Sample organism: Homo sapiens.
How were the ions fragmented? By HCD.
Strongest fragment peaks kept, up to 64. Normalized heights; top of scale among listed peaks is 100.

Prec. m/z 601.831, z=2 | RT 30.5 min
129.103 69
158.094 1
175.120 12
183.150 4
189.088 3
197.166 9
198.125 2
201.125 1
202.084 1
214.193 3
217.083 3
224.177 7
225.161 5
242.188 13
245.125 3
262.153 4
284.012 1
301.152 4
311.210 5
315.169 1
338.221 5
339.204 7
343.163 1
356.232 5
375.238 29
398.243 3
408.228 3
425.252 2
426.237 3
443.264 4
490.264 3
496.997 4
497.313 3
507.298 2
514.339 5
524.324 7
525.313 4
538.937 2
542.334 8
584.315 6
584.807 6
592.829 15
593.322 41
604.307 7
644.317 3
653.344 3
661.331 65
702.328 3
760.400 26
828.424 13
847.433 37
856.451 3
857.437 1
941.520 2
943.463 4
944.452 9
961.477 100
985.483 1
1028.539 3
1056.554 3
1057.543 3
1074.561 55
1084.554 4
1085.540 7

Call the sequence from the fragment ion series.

The 2+ precursor ion, m/z 601.831, has neutral mass 1201.647 Da.

y ladder, read from the C-terminal end, beginning with water plus a proton (19.018):
y1 175.120: +156.102 = R
y2 262.153: +87.033 = S
y3 375.238: +113.085 = L/I
y4 490.264: +115.026 = D
y5 604.307: +114.043 = N
y6 661.331: +57.024 = G
y7 760.400: +99.069 = V
y8 847.433: +87.033 = S
y9 961.477: +114.044 = N
y10 1074.561: +113.084 = L/I
Remaining mass between the last y ion and MH+: 128.09 = K

b ladder from the N-terminus, baseline proton = 1.007:
b2 242.188: +241.181 = a mass that would fit K + L/I
b3 356.232: +114.044 = N
b4 443.264: +87.032 = S
b5 542.334: +99.070 = V
b(n) 828.424: +286.090 = a gap, left open
b(n) 941.520: +113.096 = L/I
b(n) 1028.539: +87.019 = S
Last b ion to MH+ minus water: 156.11 = R

KLNSVGNDLSR, calculated mass 1201.641 Da, is the peptide that was matched. Telling L from I takes more than these masses.

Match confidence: confident, 99%
Fragment ions: y1-NH3 158.094, y1 175.120, internal LS 201.125, internal NS 202.084, a2 214.193, b2-H2O 224.177, b2-NH3 225.161, b2 242.188, y2-NH3 245.125, y2 262.153, internal NSV 301.152, internal LNS 315.169, b3-H2O 338.221, b3-NH3 339.204, internal NDL 343.163, b3 356.232, y3 375.238, b4-H2O 425.252, b4-NH3 426.237, b4 443.264, y4 490.264, a5 514.339, b5-H2O 524.324, b5 542.334, p-H2O(2+) 592.829, p-NH3(2+) 593.322, y5 604.307, y6 661.331, y7 760.400, b8 828.424, y8 847.433, b9 941.520, y9-H2O 943.463, y9-NH3 944.452, y9 961.477, b10 1028.539, y10-H2O 1056.554, y10-NH3 1057.543, y10 1074.561